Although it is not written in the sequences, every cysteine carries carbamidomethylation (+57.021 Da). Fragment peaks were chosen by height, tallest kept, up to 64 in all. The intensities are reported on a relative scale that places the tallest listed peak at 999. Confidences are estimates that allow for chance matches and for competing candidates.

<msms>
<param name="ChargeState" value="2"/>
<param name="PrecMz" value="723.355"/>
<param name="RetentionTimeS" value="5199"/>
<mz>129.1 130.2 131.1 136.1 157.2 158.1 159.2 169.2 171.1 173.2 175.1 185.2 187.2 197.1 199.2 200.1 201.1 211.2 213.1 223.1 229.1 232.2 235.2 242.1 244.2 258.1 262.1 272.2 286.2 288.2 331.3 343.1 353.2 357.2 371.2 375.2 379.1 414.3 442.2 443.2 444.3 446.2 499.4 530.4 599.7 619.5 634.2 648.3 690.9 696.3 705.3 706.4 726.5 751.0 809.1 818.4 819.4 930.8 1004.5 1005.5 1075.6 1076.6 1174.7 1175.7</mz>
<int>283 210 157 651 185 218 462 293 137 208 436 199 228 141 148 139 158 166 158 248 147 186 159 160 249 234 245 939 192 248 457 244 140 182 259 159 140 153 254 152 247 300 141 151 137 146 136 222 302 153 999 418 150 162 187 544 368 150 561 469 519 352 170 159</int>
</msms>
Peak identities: y1 +R at 175.1, y2 +G at 232.2, y3 +V at 331.3, y4 +D at 446.2, y6 +SD at 648.3, y7 +G at 705.3, y8 +L at 818.4, y9 +W at 1004.5, y10 +A at 1075.6, y11 +V at 1174.7, b2 +DG at 173.2, b3 +V at 272.2, b4 +V at 371.2, b5 +A at 442.2, y1-18 at 157.2, y1-17 at 158.1, b4-18 at 353.2, a3 at 244.2, a5 at 414.3, imm. W at 159.2, y7 M+1 at 706.4, y8 M+1 at 819.4, y10 M+1 at 1076.6, y11 M+1 at 1175.7
Interpretation: DGVVAWLGSDDVGR
Probability: 0.99
Alternative assignments: none
Modified residues: none; Molecular formula: C62H96N18O22; Share of listed intensity explained: 52%; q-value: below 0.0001; Source protein: Amidohydrolase 3 (MSMEI_3771, I7GCB4); Protein's organism: Mycolicibacterium smegmatis; Residues whose order the peaks leave open: D1-G2, S9-D10

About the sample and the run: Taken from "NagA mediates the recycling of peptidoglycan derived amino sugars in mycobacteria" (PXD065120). Organism of origin: Mycolicibacterium smegmatis. The sample: material: whole cells; medium: Middlebrook 7H9; time: mid-exponential phase (OD600 0.8); genotype: wild type. The proteins were cleaved with trypsin. Source instrument: Orbitrap Fusion. Low-resolution MS/MS; allow 0.5 m/z on fragment masses.